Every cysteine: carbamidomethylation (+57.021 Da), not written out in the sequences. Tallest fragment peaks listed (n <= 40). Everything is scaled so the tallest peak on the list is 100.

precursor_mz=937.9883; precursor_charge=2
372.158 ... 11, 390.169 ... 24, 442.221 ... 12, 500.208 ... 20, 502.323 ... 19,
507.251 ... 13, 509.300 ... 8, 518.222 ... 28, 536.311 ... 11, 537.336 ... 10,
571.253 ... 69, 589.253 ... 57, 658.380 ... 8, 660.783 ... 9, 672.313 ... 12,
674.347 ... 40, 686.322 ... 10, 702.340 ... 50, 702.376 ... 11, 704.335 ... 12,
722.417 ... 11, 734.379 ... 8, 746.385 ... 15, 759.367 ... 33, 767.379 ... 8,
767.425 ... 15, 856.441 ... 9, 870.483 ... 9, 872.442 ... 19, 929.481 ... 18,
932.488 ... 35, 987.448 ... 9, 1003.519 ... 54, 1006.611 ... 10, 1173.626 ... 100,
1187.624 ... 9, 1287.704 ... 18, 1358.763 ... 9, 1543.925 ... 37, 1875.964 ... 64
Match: EM(ox)LQALGLASVDELIEK - very strong, 99%
Calculated mass: 1873.9707 Da
Precursor error: -4.6 ppm
Intensity explained: 64%
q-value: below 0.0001
Source protein: glycine dehydrogenase (aminomethyl-transferring) (GLDC, A0AAA9TQS0)
Measured neutral mass: 1873.962 Da
Residues the ladder does not order: E1-L3, S10-V11, D12-E13, L14-K17
Identified fragments:
372.158 ... 11 = b3-H2O, 390.169 ... 24 = b3, 442.221 ... 12 = n/a, 500.208 ... 20 = b4-H2O, 502.323 ... 19 = y4,
507.251 ... 13 = n/a, 509.300 ... 8 = n/a, 518.222 ... 28 = b4, 536.311 ... 11 = n/a, 537.336 ... 10 = n/a,
571.253 ... 69 = b5-H2O, 589.253 ... 57 = b5, 658.380 ... 8 = n/a, 660.783 ... 9 = n/a, 672.313 ... 12 = n/a,
674.347 ... 40 = a6, 686.322 ... 10 = n/a, 702.340 ... 50 = b6, 702.376 ... 11 = n/a, 704.335 ... 12 = n/a,
722.417 ... 11 = n/a, 734.379 ... 8 = n/a, 746.385 ... 15 = y6, 759.367 ... 33 = b7, 767.379 ... 8 = n/a,
767.425 ... 15 = n/a, 856.441 ... 9 = n/a, 870.483 ... 9 = n/a, 872.442 ... 19 = b8, 929.481 ... 18 = precursor-NH3(2+),
932.488 ... 35 = y8, 987.448 ... 9 = n/a, 1003.519 ... 54 = y9, 1006.611 ... 10 = n/a, 1173.626 ... 100 = y11,
1187.624 ... 9 = n/a, 1287.704 ... 18 = n/a, 1358.763 ... 9 = n/a, 1543.925 ... 37 = n/a, 1875.964 ... 64 = n/a

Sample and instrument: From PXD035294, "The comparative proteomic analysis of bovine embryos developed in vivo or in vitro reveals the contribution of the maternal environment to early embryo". The origin of the sample is Bos taurus. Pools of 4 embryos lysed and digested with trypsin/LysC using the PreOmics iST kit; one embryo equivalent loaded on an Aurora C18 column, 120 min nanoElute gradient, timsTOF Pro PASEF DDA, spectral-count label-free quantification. The protease here was trypsin. The instrument in this experiment was timsTOF.